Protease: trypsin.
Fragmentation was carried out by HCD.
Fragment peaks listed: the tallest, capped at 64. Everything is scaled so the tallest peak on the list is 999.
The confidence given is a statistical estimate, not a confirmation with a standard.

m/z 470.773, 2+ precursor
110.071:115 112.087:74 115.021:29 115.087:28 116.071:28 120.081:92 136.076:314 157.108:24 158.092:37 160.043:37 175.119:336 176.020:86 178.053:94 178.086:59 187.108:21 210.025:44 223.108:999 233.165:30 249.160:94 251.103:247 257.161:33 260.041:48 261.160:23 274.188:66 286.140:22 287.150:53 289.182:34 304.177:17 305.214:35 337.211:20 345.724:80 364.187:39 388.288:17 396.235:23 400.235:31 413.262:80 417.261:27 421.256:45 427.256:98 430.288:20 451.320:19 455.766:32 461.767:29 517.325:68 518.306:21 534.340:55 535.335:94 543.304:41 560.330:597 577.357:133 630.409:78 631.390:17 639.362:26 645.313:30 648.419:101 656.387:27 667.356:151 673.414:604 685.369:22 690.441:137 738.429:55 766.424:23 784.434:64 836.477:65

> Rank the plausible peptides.
SYIFRVR (prob. 99%)

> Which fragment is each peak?
112.087 imm(R-NH3) | 120.081 imm(F) | 136.076 imm(Y) | 157.108 y(1)-H2O | 158.092 y(1)-NH3 | 175.119 y(1) | 223.108 a(2) | 233.165 int(IF-CO) | 251.103 b(2) | 257.161 y(2)-NH3 | 261.160 int(IF) | 274.188 y(2) | 289.182 y(4)²⁺ | 304.177 int(FR) | 337.211 y(5)-NH3²⁺ | 345.724 y(5)²⁺ | 364.187 b(3) | 413.262 y(3)-NH3 | 417.261 int(IFR) | 427.256 y(6)²⁺ | 430.288 y(3) | 461.767 parent-H2O²⁺ | 560.330 y(4)-NH3 | 577.357 y(4) | 639.362 a(5) | 667.356 b(5) | 673.414 y(5)-NH3 | 690.441 y(5) | 738.429 a(6) | 766.424 b(6) | 836.477 y(6)-NH3

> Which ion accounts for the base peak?
The annotation at m/z 223.108 is a(2), which stands for the first 2 residues (SY), charge 1+, minus CO.

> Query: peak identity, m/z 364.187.
Ion: b(3). m/z: 364.187. Corresponds to the first 3 residues (SYI), charge 1+.